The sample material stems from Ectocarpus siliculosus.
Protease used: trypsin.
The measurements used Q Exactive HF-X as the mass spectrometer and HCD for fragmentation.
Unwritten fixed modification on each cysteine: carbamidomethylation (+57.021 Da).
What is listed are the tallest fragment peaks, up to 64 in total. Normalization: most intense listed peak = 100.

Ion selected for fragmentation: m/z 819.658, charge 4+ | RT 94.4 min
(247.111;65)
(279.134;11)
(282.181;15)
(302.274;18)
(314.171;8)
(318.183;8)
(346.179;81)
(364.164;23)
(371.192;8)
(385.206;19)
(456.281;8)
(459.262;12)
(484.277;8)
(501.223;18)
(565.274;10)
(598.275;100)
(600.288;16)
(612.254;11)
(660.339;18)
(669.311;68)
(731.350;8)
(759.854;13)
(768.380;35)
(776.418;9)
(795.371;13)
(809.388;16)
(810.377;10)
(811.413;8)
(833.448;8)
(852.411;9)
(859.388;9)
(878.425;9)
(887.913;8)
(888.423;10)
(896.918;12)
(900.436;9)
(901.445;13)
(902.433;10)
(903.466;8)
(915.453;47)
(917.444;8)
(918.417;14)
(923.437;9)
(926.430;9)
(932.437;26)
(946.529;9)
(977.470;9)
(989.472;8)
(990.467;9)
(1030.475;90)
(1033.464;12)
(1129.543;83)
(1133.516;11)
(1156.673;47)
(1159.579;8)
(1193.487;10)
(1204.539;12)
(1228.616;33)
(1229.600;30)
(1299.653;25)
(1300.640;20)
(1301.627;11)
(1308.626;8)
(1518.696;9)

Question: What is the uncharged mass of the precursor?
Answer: The m/z less the proton mass (1.00728), all multiplied by 4, is 3274.603 Da.

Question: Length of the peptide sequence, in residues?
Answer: The peptide is 30 residues long.

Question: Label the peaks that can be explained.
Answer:
- b2, 247.11
- b3-CH4SO, 282.18
- internal EAL, 314.17
- a3, 318.18
- b3, 346.18
- y3, 364.16
- internal EALA, 385.21
- b4, 459.26
- y4, 501.22
- y10^2+, 565.27
- y5, 598.28
- b6, 660.34
- y6, 669.31
- y7, 768.38
- b16-H2O^2+, 887.91
- b16^2+, 896.92
- y8, 915.45
- b17-H2O^2+, 923.44
- b17^2+, 932.44
- y27^3+, 977.47
- y9, 1030.48
- y10, 1129.54
- b10, 1133.52
- y11, 1228.62
- y12, 1299.65
- y24^2+, 1308.63

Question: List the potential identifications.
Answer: M[Oxidation]VVINSPNDFKDVTSEALAVVDFVAPHCGK
Match probability: 0.99

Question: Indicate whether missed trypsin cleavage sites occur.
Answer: 1, located after K11.